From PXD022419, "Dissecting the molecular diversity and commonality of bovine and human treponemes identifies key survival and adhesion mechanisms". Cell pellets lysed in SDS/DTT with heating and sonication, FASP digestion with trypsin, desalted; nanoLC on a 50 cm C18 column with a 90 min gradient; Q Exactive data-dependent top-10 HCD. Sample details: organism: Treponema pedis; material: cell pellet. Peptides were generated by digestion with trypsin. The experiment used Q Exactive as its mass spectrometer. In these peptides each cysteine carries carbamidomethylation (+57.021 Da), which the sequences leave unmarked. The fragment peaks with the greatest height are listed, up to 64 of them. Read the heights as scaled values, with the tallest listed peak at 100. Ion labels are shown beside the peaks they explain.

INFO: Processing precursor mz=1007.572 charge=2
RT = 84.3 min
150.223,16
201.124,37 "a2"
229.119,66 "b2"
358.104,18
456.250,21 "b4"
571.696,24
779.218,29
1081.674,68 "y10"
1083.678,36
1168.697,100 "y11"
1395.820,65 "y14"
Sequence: DLINYGGISPSLIQALLAR (confidence 0.90)
Matched intensity: 74% | Bond coverage: 5 of 18